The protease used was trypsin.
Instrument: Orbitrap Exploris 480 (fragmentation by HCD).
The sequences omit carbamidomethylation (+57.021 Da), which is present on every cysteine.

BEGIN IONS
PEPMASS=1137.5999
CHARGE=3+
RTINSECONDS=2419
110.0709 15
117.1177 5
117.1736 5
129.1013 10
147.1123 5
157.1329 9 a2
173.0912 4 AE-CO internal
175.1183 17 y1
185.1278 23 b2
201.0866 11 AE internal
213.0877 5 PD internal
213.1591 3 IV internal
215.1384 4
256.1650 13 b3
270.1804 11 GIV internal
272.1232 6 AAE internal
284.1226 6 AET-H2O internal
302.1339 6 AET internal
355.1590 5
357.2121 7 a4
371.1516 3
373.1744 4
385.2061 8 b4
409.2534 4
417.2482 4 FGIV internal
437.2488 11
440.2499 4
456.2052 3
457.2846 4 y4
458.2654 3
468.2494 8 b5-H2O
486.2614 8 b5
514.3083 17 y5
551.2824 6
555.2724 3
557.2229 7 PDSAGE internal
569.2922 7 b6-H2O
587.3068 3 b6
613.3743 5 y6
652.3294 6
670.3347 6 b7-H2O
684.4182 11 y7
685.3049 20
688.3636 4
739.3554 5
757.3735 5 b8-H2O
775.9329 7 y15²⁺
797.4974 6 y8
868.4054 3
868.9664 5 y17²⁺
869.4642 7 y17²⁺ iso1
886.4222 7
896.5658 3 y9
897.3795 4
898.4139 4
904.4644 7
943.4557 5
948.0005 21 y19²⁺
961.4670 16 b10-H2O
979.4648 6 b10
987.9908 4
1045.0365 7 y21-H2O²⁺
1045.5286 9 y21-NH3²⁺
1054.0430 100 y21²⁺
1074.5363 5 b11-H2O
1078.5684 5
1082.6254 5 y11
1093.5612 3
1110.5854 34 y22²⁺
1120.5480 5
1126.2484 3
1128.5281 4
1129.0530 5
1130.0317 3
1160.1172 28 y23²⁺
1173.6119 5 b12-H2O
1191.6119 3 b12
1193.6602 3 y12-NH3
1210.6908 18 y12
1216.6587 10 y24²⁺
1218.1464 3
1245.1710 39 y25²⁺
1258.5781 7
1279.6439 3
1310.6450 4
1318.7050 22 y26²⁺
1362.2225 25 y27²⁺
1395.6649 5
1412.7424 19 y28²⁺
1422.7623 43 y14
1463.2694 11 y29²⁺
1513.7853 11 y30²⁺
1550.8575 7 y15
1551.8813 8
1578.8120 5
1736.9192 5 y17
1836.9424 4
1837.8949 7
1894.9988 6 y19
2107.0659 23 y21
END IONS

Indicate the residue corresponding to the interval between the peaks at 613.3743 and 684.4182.
The gap amounts to 71.0439; the matching residue is alanine (A) at residue mass 71.0371.

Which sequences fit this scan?
#1 LAAETTTSFGIVIPDSAGEKPDQGEVIAVGPGKR, confident